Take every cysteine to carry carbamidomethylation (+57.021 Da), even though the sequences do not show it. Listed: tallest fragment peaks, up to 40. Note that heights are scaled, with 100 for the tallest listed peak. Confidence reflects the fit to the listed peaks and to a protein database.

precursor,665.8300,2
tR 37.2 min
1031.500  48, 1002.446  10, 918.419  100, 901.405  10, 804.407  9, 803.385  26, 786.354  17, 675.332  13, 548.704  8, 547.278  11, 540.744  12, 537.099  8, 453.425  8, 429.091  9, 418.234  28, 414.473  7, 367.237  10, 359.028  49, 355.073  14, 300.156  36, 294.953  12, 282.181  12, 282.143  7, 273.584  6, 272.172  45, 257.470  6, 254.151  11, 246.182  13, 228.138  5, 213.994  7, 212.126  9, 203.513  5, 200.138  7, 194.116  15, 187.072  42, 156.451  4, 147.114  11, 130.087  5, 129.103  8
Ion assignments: 147.114 = y1+; 246.182 = y2+; 418.234 = y4+; 547.278 = y5+; 675.332 = y6+; 803.385 = y7+; 918.419 = y8+; 1031.500 = y9+; 187.072 = b2+; 300.156 = b3+; 129.103 = y1-H2O+; 130.087 = y1-NH3+; 786.354 = y7-NH3+; 901.405 = y8-NH3+; 282.143 = b3-H2O+
Sequence: EGLLDQQQ(deam)GDVK (85%) or EGLLDQQ(deam)QGDVK (10%)
PTMs: deamidation on Q8
Monoisotopic mass: 1329.6412 Da
Mass error: +3.2 ppm
Share of listed intensity explained: 57%
Source protein: Unhealthy ribosome biogenesis protein 2 homolog (URB2, Q14146)
Location: 256-267
Organism: Homo sapiens
Precursor neutral mass: 1329.645 Da

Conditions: Sample origin: Homo sapiens. Enzyme used for proteolysis: trypsin. Fragmentation = HCD.